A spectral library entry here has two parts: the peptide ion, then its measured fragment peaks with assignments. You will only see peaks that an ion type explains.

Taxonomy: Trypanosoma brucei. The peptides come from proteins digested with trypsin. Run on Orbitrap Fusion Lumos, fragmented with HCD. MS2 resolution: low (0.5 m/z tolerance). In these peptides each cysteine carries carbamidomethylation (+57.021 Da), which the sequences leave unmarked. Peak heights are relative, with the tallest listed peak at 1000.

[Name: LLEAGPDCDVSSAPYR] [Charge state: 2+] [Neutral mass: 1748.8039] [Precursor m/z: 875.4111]
# m/z,intensité,attribution
175.1,376,y1+
199.2,801,a2+
227.2,788,b2+
356.2,329,b3+
435.3,604,y3+
488.2,283,y4-H2O+
506.2,287,y4+
593.4,359,y5+
634.0,523,y11++
662.4,466,y12++
680.4,719,y6+
681.3,344,y6+ isotope
779.5,474,y7+
894.5,272,y8+
1054.6,388,y9+
1055.5,204,y9+ isotope
1266.6,611,y11+
1267.6,579,y11+ isotope
1323.6,1000,y12+
1324.7,770,y12+ isotope
1394.7,577,y13+
1395.7,418,y13+ isotope
1523.7,203,y14+
END
Probability correct: 99%